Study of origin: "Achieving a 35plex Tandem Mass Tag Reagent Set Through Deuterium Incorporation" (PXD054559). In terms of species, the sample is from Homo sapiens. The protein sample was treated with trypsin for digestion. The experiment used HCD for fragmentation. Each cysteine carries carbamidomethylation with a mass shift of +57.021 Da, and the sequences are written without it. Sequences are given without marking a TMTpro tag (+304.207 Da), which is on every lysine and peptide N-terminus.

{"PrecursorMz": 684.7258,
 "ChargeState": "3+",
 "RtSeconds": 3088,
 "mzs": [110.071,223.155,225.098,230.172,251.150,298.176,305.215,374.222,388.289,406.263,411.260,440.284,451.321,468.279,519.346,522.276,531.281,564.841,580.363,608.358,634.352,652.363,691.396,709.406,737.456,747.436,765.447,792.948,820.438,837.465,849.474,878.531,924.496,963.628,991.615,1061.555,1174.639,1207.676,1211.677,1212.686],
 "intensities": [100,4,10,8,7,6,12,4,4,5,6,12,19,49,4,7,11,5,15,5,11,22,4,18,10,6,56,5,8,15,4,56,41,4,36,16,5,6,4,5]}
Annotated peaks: imm(H) = 110.071 | int. LH-CO = 223.155 | int. HS = 225.098 | int. LH = 251.150 | int. PSL = 298.176 | tag ion = 305.215 | int. PSLL = 411.260 | a1 = 440.284 | y1 = 451.321 | b1 = 468.279 | y6-H2O++ = 522.276 | y6++ = 531.281 | b7++ = 564.841 | y2 = 580.363 | b8++ = 608.358 | b3-H2O = 634.352 | b3 = 652.363 | y3-H2O = 691.396 | y3 = 709.406 | a4 = 737.456 | b4-H2O = 747.436 | b4 = 765.447 | y11++ = 792.948 | y4-NH3 = 820.438 | y4 = 837.465 | b5 = 878.531 | y5 = 924.496 | b6 = 991.615 | y6 = 1061.555 | y7 = 1174.639
Potential peptides:
  YPSLLLHSQEEK (99%)
Modified residues: only the fixed ones
Chemical formula: C81[13C]14H152N18[15N]4O27
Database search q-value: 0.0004
Species: Homo sapiens
Precursor neutral mass: 2051.156 Da
Order taken from the database: P2-S3